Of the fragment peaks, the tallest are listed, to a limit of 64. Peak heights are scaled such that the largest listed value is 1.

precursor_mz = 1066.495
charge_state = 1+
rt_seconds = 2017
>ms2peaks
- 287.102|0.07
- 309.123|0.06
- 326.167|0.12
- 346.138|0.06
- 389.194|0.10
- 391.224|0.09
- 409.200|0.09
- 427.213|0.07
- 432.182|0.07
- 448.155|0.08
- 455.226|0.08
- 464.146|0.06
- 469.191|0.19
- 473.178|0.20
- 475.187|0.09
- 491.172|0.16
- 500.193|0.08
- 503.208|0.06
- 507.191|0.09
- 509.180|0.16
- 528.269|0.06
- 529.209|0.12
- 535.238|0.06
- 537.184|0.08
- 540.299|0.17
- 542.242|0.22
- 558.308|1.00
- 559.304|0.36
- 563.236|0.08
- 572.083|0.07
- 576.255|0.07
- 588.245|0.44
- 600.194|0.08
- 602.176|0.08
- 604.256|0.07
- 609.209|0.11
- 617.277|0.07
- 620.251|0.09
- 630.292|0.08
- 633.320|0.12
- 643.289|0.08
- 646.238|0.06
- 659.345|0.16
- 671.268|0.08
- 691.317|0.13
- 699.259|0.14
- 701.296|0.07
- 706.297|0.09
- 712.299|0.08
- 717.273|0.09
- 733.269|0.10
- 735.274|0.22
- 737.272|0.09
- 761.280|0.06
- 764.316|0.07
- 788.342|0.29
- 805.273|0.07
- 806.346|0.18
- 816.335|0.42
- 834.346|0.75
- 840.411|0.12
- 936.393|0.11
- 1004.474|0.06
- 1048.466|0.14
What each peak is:
- 558.308: y5
- 659.345: y6 +T
- 509.180: b4
- 735.274: b6 +PE
- 834.346: b7 +V
- 540.299: y5-H2O
- 491.172: b4-H2O
- 717.273: b6-H2O
- 816.335: b7-H2O
- 806.346: a7
- 1048.466: precursor-H2O
- 326.167: int(PEV)
- 427.213: int(TPEV)
- 559.304: y5 13C
Shortlist:
  EYDTPEVTL (99%)
PTMs: none
Molecular formula: C47H71N9O19
Share of listed intensity explained: 44%
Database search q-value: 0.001
Organism: Homo sapiens

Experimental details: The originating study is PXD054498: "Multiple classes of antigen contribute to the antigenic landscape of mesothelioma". Sample species: Homo sapiens. Recorded for this sample: material: pleural effusion cells; clinical group: epithelioid malignant pleural mesothelioma; extract: HLA class I peptides (W6/32 immunoprecipitation). No enzymatic digestion preceded the measurement of these peptides. The spectra were recorded on Bruker Daltonics timsTOF series.